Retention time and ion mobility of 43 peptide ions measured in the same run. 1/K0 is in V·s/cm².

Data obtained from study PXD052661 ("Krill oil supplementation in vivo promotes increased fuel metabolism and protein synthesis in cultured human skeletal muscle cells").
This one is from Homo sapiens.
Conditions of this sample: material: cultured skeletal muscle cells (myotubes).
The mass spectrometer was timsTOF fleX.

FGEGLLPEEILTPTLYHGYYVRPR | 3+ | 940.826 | 46.9 min | 0.919
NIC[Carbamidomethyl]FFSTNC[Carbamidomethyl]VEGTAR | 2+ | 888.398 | 31.2 min | 1.002
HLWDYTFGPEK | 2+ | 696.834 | 29.2 min | 0.892
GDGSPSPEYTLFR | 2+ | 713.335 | 28.3 min | 0.880
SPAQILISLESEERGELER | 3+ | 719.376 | 41.3 min | 0.862
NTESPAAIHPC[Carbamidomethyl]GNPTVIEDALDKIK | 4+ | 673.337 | 35.3 min | 0.909
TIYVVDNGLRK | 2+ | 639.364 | 17.2 min | 0.875
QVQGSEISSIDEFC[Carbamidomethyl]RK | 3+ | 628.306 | 22.4 min | 0.854
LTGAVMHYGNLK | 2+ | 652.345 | 17.6 min | 0.897
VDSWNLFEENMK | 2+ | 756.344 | 37.8 min | 0.936
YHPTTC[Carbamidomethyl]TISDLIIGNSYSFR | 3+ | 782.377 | 39.8 min | 0.858
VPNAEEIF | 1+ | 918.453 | 33.4 min | 1.266
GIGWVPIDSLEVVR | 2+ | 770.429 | 49.3 min | 0.940
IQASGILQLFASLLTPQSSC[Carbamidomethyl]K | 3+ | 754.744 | 65.4 min | 0.891
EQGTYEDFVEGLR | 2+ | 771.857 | 32.6 min | 0.921
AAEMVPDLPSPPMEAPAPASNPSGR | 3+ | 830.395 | 37.7 min | 0.865
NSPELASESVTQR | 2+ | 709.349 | 14.3 min | 0.894
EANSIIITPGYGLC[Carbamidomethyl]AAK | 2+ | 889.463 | 33.9 min | 1.024
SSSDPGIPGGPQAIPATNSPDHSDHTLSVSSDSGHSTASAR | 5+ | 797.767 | 21.5 min | 0.950
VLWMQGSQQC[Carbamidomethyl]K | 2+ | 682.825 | 20.8 min | 0.880
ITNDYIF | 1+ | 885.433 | 34.8 min | 1.239
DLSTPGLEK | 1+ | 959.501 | 17.7 min | 1.273
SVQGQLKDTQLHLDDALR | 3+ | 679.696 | 26.1 min | 0.873
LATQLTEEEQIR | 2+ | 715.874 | 20.8 min | 0.911
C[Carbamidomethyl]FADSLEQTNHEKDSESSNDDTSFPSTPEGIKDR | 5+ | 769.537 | 23.9 min | 0.918
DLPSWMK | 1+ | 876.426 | 29.2 min | 1.241
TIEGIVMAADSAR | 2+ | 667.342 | 29.4 min | 0.925
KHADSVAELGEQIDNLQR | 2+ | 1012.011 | 24.5 min | 1.071
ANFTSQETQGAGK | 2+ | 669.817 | 8.7 min | 0.862
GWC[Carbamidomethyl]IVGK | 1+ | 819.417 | 20.4 min | 1.203
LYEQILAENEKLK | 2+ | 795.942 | 25.0 min | 1.013
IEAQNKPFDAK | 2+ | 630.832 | 9.3 min | 0.858
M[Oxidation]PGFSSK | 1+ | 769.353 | 12.7 min | 1.151
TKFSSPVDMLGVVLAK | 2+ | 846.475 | 45.8 min | 0.988
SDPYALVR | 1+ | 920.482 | 19.1 min | 1.272
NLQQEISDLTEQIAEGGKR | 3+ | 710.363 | 46.4 min | 0.863
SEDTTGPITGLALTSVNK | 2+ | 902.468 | 33.2 min | 1.009
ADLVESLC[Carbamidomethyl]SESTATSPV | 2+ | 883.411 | 38.6 min | 0.986
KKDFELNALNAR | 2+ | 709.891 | 16.2 min | 0.910
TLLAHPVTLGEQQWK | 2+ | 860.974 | 27.6 min | 1.011
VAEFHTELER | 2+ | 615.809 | 15.1 min | 0.869
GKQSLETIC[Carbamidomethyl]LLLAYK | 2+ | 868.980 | 39.2 min | 1.023
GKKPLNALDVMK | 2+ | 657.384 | 15.6 min | 0.891